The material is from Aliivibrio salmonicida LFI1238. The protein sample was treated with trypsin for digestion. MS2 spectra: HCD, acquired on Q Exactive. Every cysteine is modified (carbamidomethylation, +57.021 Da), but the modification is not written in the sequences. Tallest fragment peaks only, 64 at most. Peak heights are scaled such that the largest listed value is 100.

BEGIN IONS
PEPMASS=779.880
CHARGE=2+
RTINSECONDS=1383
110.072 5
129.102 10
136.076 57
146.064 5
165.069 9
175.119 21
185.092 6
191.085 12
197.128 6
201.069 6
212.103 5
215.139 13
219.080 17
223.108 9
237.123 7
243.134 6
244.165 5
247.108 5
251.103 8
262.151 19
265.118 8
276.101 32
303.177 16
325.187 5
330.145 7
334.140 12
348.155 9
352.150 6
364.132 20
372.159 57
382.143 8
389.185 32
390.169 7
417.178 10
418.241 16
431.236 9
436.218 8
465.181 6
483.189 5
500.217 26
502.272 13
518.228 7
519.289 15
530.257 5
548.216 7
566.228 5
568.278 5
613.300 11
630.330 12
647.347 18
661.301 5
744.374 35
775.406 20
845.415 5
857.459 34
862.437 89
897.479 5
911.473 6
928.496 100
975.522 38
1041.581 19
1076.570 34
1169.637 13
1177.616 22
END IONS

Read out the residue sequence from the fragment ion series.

The uncharged mass of the precursor at m/z 779.880 (2+) is 1557.745 Da.

y ladder, starting at 19.018 for water plus a proton, read from the C-terminus:
y1 175.119: +156.101 = R
y2 262.151: +87.032 = S
y? 418.241: +156.090 = a gap, perhaps R, or G + V
y? 519.289: +101.048 = T
y? 647.347: +128.058 = Q
y? 775.406: +128.059 = Q
y? 862.437: +87.031 = S
y? 975.522: +113.085 = L/I
y? 1076.570: +101.048 = T
y? 1177.616: +101.046 = T
How far from the last y ion to MH+? 381.14 = an open gap

We read the b series from the N-terminus, starting from a proton (1.007):
b2 219.080: +218.073 = a gap, perhaps A + M(+15.99), or M + S
b3 382.143: +163.063 = Y
b4 483.189: +101.046 = T

That gives {218.073}YTTLSQQT{156.090}SR; these steps do not settle the rest. Leu and Ile weigh the same, so both are written L.

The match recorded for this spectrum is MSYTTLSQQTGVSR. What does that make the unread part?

218.073 Da is MS, whose residues add up to 218.073.
156.090 Da is GV, whose residues add up to 156.090.
Calculated mass 1557.746 Da; observed 1557.745 Da.

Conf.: secure
Fragment assignments: 175.119 (y(1)), 262.151 (y(2)), 418.241 (y(4)), 519.289 (y(5)), 647.347 (y(6)), 775.406 (y(7)), 862.437 (y(8)), 975.522 (y(9)), 1076.570 (y(10)), 1177.616 (y(11)), 219.080 (b(2)), 382.143 (b(3)), 483.189 (b(4)), 845.415 (y(8)-NH3), 201.069 (b(2)-H2O), 364.132 (b(3)-H2O), 465.181 (b(4)-H2O), 566.228 (b(5)-H2O), 191.085 (a(2)), 197.128 (internal TL-H2O), 215.139 (internal TL), 223.108 (internal SY-CO), 237.123 (internal YT-CO), 247.108 (internal YT-H2O), 251.103 (internal SY), 265.118 (internal YT), 334.140 (internal SYT-H2O), 352.150 (internal SYT), 136.076 (immonium Y)
Probable co-eluting peptide: EIM(ox)QIALNQAQGAR/2 at m/z 779.91, with 243.134 (b(2)), 303.177 (y(3)), 390.169 (b(3)), 431.236 (y(4)), 502.272 (y(5)), 518.228 (b(4)), 630.330 (y(6)), 744.374 (y(7)), 857.459 (y(8)), 928.496 (y(9)), 1041.581 (y(10)), 1169.637 (y(11))